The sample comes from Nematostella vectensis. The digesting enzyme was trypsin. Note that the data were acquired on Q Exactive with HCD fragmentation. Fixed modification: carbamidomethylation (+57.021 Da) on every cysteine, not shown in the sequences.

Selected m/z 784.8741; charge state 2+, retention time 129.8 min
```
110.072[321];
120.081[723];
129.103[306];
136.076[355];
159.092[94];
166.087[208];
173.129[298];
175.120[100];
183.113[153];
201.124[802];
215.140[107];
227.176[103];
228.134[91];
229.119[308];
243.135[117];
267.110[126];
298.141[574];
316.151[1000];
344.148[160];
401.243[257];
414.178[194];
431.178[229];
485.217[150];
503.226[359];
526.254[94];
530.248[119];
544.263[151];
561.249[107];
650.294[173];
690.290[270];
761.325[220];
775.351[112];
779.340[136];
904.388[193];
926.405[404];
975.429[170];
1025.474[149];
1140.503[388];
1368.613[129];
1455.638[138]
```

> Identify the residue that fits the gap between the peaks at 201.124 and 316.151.
The two peaks differ by 115.027; this matches aspartate (D), residue mass 115.027.

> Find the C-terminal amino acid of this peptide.
Phenylalanine, i.e. F.

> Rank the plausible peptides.
1. LSDIDVFEFHEAF 0.99

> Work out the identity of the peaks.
{"Imm-H": 110.072, "Imm-F": 120.081, "y1": 166.087, "a2": 173.129, "b2-H2O": 183.113, "b2": 201.124, "DI internal": 229.119, "HE internal": 267.110, "b3-H2O": 298.141, "b3": 316.151, "DID internal": 344.148, "EFH internal": 414.178, "SDID internal": 431.178, "y4-H2O": 485.217, "y4": 503.226, "b5-H2O": 526.254, "b5": 544.263, "FEFH internal": 561.249, "y5": 650.294, "y6-H2O": 761.325, "y6": 779.340, "y7": 926.405, "y8": 1025.474, "y9": 1140.503, "y11": 1368.613, "y12": 1455.638}

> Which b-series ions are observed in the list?
b2, b3 and b5.